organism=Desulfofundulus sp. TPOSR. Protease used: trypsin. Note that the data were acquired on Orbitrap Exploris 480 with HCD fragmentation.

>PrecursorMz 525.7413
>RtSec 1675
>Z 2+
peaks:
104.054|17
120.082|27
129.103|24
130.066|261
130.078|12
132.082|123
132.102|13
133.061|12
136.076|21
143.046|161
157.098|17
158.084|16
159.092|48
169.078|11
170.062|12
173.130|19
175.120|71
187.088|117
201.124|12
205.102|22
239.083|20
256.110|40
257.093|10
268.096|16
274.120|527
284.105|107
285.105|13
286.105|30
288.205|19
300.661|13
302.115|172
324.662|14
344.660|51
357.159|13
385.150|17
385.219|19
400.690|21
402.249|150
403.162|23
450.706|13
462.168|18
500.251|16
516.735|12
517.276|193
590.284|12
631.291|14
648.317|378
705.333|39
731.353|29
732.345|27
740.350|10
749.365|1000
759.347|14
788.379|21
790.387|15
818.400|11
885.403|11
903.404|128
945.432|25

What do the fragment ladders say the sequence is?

Converting the precursor at m/z 525.7413 (2+) to neutral mass gives 1049.468 Da.

y ions, from the C-terminus, starting at water plus a proton (19.018):
y1 175.120: +156.102 = R
y2 288.205: +113.085 = L/I
y3 402.249: +114.044 = N
y4 517.276: +115.027 = D
y5 648.317: +131.041 = M
y6 749.365: +101.048 = T
Last y -> MH+ (whole peptide): 301.11 = a mass that would fit D + W

b ladder, starting at 1.007 for a proton, read from the N-terminus:
b2 302.115: +301.108 = a mass that would fit D + W
b3 403.162: +101.047 = T

These steps get as far as <301.108>TMDNLR, leaving the gaps open. Leu and Ile weigh the same, so both are written L.

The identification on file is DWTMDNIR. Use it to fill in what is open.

DW weighs 301.106, for the gap of 301.108.
Total: 1049.460 Da calculated, 1049.468 Da from the precursor.

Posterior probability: 99%
Ions assigned: [(749.37, "y6"), (274.12, "a2"), (648.32, "y5"), (517.28, "y4"), (302.12, "b2"), (402.25, "y3"), (284.11, "b2-H2O"), (175.12, "y1"), (159.09, "W immonium"), (731.35, "y6-H2O"), (732.35, "y6-NH3"), (403.16, "b3"), (288.21, "y2"), (385.22, "y3-NH3"), (462.17, "int TMDN"), (385.15, "b3-H2O"), (104.05, "M immonium"), (500.25, "y4-NH3"), (324.66, "y5(2+)"), (631.29, "y5-NH3"), (516.74, "precursor-H2O(2+)")]